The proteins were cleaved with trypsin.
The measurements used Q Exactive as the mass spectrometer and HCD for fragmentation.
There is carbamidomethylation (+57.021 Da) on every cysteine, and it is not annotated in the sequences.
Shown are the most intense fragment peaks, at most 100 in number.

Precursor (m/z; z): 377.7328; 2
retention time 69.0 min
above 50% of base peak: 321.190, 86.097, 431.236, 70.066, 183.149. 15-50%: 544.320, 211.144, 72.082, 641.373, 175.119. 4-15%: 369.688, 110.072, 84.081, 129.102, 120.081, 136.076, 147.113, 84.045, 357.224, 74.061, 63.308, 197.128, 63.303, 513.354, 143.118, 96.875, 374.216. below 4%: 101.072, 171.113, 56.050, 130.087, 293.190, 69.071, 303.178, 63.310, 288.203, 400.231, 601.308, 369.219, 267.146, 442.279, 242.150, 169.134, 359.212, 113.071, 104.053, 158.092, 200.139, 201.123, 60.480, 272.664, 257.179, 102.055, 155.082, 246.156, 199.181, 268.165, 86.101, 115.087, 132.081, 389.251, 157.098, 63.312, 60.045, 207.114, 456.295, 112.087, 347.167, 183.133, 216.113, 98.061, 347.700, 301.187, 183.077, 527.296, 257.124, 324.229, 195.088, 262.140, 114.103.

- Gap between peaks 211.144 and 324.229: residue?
  With a residue mass of 113.084, leucine or isoleucine (L/I) matches the gap of 113.085.

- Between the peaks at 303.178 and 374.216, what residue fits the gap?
  Measured gap 71.038 versus residue mass 71.037: a match to alanine (A).

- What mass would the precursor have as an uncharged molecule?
  Taking the proton mass 1.00728 off the m/z and then multiplying by 2 gives 753.451 Da.

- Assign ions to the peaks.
  70.066 = Imm-P; 86.097 = Imm-L/I; 112.087 = Imm-R-17; 143.118 = internal-IG-28; 158.092 = y1-17; 171.113 = internal-IG; 175.119 = y1; 183.149 = a2; 211.144 = b2; 242.150 = internal-IGA; 246.156 = y2; 257.124 = internal-GAGA; 268.165 = internal-PIG; 272.664 = y6(2+); 303.178 = y3; 321.190 = y7(2+); 324.229 = b3; 369.219 = prec-17(2+); 374.216 = y4; 431.236 = y5; 527.296 = y6-17; 544.320 = y6; 641.373 = y7

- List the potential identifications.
  - LPIGAGAR: near certain

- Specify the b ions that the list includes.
  b2 and b3.

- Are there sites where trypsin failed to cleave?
  Count: 0.

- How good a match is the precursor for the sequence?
  The computed m/z is 377.7321; the error is therefore +1.8 ppm.